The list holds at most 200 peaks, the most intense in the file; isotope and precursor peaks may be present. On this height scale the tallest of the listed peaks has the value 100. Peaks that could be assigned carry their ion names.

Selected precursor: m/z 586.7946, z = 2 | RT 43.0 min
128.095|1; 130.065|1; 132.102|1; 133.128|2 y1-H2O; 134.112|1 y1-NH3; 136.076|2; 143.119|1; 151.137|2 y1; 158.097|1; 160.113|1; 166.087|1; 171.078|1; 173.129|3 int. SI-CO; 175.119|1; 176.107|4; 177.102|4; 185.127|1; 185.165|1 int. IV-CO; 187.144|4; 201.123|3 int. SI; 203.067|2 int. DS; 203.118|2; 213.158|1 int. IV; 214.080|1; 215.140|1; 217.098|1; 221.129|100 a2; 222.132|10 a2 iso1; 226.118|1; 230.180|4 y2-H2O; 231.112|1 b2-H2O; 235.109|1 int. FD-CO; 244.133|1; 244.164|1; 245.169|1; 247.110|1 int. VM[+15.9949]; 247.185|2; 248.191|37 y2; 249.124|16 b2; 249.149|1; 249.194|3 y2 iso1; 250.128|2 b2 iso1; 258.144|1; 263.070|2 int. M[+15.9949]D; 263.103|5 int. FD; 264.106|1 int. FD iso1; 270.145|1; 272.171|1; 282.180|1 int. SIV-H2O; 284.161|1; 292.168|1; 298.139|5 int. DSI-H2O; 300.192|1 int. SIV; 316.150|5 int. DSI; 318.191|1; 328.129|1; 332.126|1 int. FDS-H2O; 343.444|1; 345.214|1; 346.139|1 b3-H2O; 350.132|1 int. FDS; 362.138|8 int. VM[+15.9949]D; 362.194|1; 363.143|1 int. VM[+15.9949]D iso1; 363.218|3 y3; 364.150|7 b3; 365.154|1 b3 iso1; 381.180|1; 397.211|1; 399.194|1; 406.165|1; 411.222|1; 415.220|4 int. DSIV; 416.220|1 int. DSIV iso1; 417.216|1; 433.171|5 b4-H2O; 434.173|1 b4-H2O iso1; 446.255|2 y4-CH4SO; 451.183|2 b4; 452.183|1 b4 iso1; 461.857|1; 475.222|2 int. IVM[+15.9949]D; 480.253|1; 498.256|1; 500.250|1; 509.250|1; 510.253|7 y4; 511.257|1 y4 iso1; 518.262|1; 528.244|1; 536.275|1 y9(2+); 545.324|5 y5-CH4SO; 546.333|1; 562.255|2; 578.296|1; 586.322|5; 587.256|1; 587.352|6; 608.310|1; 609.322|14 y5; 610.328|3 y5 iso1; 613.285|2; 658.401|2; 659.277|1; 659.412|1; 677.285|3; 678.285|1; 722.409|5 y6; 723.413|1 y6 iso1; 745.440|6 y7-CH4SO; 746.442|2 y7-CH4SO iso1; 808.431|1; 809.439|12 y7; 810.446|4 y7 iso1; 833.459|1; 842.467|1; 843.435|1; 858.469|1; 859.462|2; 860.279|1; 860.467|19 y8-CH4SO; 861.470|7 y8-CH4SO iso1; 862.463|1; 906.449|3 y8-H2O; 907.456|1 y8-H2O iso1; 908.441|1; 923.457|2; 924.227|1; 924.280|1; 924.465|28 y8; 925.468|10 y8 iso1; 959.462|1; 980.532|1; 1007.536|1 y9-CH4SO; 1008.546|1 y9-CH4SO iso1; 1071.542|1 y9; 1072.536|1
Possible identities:
1) TFDSIVM[+15.9949]DPK[+4.0251] (prob. 0.99)
PTMs: oxidation on M7 and a SILAC label on K10; Theoretical neutral mass: 1171.5733 Da; Precursor error: +1.2 ppm; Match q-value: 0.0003; Protein match: Protein disulfide-isomerase A4 (PDIA4, P13667); Protein positions: 534-543; Species: Homo sapiens; Residues whose order the peaks leave open: none

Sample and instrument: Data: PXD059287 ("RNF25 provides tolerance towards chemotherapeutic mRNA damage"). Species: Homo sapiens. Sample conditions: strain: HAP1; material: cells; dose: 5 µM; time: 4 hours; extract: diGly (ubiquitin remnant) peptide enrichment. Proteolysis was carried out with trypsin. Spectra from Q Exactive Plus, fragmentation method HCD.